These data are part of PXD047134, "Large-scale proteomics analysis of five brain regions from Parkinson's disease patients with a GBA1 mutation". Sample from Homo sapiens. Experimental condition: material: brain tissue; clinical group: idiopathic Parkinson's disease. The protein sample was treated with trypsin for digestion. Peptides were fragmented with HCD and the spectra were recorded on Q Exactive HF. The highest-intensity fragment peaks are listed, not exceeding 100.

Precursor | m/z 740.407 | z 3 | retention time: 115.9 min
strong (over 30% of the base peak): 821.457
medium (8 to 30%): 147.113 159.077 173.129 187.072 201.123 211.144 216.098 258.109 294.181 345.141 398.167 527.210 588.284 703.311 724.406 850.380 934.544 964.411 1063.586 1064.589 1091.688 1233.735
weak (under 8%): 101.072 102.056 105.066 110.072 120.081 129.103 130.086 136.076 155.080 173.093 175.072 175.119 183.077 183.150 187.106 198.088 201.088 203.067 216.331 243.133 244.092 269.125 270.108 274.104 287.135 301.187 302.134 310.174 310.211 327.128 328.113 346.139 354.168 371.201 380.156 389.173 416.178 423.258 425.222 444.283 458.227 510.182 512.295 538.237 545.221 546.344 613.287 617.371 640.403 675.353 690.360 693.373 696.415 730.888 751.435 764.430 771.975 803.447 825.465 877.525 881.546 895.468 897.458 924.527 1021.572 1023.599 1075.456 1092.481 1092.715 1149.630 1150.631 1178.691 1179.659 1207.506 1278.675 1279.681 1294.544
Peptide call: SSSGEAGTPLVPIVVEPARPGAK, 0.90
PTMs: none; Molecular formula: C97H163N27O32; Calculated monoisotopic mass: 2218.1957 Da; Backbone bonds with an ion: 8 of 22; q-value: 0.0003; Source protein: Microtubule-associated serine/threonine-protein kinase 1 (MAST1, Q9Y2H9); Residues: 1424-1446; Stretches of unproven order: S3-T8, P9-V11, P12-I13, P17-A22
Peak assignments:
1233.735 y12
147.113 y1
201.123 y2-NH3
129.103 y1-H2O
130.086 y1-NH3
617.371 y12++
696.415 y7
1023.599 y10
244.092 b3-H2O
175.072 b2
924.527 y9
771.975 y15++
102.056 imm. E
825.465 y8
877.525 y18-H2O++
Probable co-eluting peptide: EASQELPPGFLYK (2+, m/z 739.88): b2 201.088, y2 310.174, b4 416.178, y3 423.258, b5 545.221, y6 724.406, y7 821.457, y8 934.544, y9 1063.586, y11 1278.675